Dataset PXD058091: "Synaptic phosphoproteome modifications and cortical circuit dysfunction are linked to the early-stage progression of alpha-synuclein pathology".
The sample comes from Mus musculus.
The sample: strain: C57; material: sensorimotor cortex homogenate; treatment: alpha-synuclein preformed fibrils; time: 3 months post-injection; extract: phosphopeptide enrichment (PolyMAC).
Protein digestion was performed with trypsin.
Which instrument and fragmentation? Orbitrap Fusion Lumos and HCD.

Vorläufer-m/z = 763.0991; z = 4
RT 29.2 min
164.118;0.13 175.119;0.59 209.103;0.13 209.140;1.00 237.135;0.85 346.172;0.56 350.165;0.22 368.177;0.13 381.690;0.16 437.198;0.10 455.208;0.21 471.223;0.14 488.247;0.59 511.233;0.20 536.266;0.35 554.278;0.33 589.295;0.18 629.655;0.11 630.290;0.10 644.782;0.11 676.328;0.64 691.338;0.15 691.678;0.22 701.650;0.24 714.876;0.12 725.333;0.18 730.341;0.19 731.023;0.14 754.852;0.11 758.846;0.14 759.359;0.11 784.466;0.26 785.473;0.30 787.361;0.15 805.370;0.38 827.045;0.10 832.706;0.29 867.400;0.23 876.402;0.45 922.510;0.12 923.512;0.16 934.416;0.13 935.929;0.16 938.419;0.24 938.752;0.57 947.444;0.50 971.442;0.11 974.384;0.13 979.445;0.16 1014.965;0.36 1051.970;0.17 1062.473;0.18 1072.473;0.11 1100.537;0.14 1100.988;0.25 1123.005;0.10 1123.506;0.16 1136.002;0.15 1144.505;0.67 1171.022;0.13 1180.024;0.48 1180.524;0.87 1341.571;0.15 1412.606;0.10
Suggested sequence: HVMSVHASGDASHTARDEVDAAESTPTDR
Est. probability: 99%
Mods: none; Elemental formula: C122H193N41O49S; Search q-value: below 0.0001; From protein: Band 4.1-like protein 3 (Epb41l3, Q9WV92); Location: 701-729; Species: Mus musculus; Measured neutral mass: 3048.367 Da; Order not shown by the fragments: T14-E18, P26-D28
Labelled peaks:
164.118;0.13[?] 175.119;0.59[y1] 209.103;0.13[HA internal] 209.140;1.00[a2] 237.135;0.85[b2] 346.172;0.56[b6²⁺] 350.165;0.22[b3-H2O] 368.177;0.13[b3] 381.690;0.16[b7²⁺] 437.198;0.10[b4-H2O] 455.208;0.21[b4] 471.223;0.14[y4-NH3] 488.247;0.59[y4] 511.233;0.20[b10²⁺] 536.266;0.35[b5-H2O] 554.278;0.33[b5] 589.295;0.18[y5] 629.655;0.11[?] 630.290;0.10[b18³⁺] 644.782;0.11[?] 676.328;0.64[y6] 691.338;0.15[b6] 691.678;0.22[?] 701.650;0.24[b20³⁺] 714.876;0.12[?] 725.333;0.18[b21³⁺] 730.341;0.19[?] 731.023;0.14[?] 754.852;0.11[?] 758.846;0.14[parent-NH3⁴⁺] 759.359;0.11[?] 784.466;0.26[?] 785.473;0.30[?] 787.361;0.15[y7-H2O] 805.370;0.38[y7] 827.045;0.10[?] 832.706;0.29[y24³⁺] 867.400;0.23[y16²⁺] 876.402;0.45[y8] 922.510;0.12[?] 923.512;0.16[?] 934.416;0.13[?] 935.929;0.16[y17²⁺] 938.419;0.24[y27³⁺] 938.752;0.57[y27³⁺ iso1] 947.444;0.50[y9] 971.442;0.11[y28³⁺] 974.384;0.13[?] 979.445;0.16[y18²⁺] 1014.965;0.36[y19²⁺] 1051.970;0.17[b20²⁺] 1062.473;0.18[y10] 1072.473;0.11[y20²⁺] 1100.537;0.14[?] 1100.988;0.25[y21²⁺] 1123.005;0.10[b22²⁺] 1123.506;0.16[b22²⁺ iso1] 1136.002;0.15[y22-NH3²⁺] 1144.505;0.67[y22²⁺] 1171.022;0.13[y23-H2O²⁺] 1180.024;0.48[y23²⁺] 1180.524;0.87[y23²⁺ iso1] 1341.571;0.15[?] 1412.606;0.10[?]